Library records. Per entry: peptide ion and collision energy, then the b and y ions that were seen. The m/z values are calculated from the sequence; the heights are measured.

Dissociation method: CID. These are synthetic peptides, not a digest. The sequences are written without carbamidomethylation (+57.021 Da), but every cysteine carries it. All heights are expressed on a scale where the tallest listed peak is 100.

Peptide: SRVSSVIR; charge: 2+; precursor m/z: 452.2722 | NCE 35
[175.119,58] y1
[237.655,1] y4^2+
[244.140,19] b2
[259.140,4] b5^2+
[281.171,3] y5^2+
[288.203,11] y2
[330.706,3] y6^2+
[343.209,5] b3
[365.216,6] b7^2+
[387.271,13] y3
[408.756,10] y7^2+
[430.241,30] b4
[474.303,15] y4
[517.273,15] b5
[561.336,65] y5
[616.341,67] b6
[660.404,100] y6
[729.425,96] b7
[816.505,1] y7

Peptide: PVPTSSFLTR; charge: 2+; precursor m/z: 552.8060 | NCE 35
[175.119,1] y1
[197.128,13] b2
[276.167,1] y2
[294.181,1] b3
[312.179,1] y5^2+
[389.251,1] y3
[395.229,1] b4
[406.219,1] y7^2+
[454.745,100] y8^2+
[482.261,1] b5
[504.280,2] y9^2+
[536.319,1] y4
[569.293,1] b6
[623.351,1] y5
[710.383,3] y6
[716.361,1] b7
[811.431,2] y7
[829.445,1] b8
[908.484,70] y8
[930.493,1] b9
[1007.552,1] y9

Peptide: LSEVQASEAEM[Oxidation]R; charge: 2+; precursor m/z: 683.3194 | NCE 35
[201.123,2] b2
[322.154,9] y2
[330.166,13] b3
[405.177,1] y7^2+
[429.234,21] b4
[451.197,19] y3
[469.206,4] y8^2+
[518.740,6] y9^2+
[522.234,41] y4
[557.293,18] b5
[583.261,13] y10^2+
[626.777,7] y11^2+
[628.330,27] b6
[651.277,52] y5
[715.362,6] b7
[738.309,89] y6
[809.346,100] y7
[844.405,12] b8
[915.442,10] b9
[937.404,95] y8
[1036.473,26] y9
[1044.484,6] b10
[1165.515,5] y10
[1191.520,3] b11
[1252.547,1] y11

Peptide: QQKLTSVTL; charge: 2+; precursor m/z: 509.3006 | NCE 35
[233.150,100] y2
[257.124,5] b2
[300.179,1] b5^2+
[332.218,9] y3
[381.242,1] y7^2+
[385.219,5] b3
[393.229,3] b7^2+
[419.250,33] y4
[443.753,77] b8^2+
[445.271,3] y8^2+
[498.303,3] b4
[520.298,13] y5
[599.351,8] b5
[633.382,8] y6
[686.383,2] b6
[761.477,18] y7
[785.452,26] b7
[886.499,5] b8
[889.535,2] y8

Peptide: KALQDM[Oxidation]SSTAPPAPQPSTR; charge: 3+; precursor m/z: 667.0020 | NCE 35
[200.139,1] b2
[230.629,1] y4^2+
[276.167,1] y2
[313.223,1] b3
[343.185,2] y6^2+
[352.176,1] b6^2+
[363.199,1] y3
[378.704,1] y7^2+
[395.692,1] b7^2+
[427.230,1] y8^2+
[439.208,1] b8^2+
[441.282,1] b4
[460.251,3] y4
[475.756,100] y9^2+
[489.732,1] b9^2+
[511.275,4] y10^2+
[525.250,8] b10^2+
[556.309,1] b5
[561.799,1] y11^2+
[573.777,8] b11^2+
[588.310,1] y5
[605.315,1] y12^2+
[622.303,1] b12^2+
[648.831,2] y13^2+
[657.822,6] b13^2+
[685.363,7] y6
[703.344,1] b6
[706.348,1] b14^2+
[722.348,1] y14^2+
[756.400,1] y7
[770.377,3] b15^2+
[779.862,1] y15^2+
[790.376,1] b7
[818.904,1] b16^2+
[843.891,1] y16^2+
[853.453,9] y8
[862.420,1] b17^2+
[877.408,1] b8
[900.433,1] y17^2+
[912.943,1] b18^2+
[950.505,17] y9
[978.456,2] b9
[1021.543,1] y10
[1049.493,41] b10
[1122.590,1] y11
[1146.546,1] b11
[1296.654,1] y13
[1314.636,1] b13
[1443.690,1] y14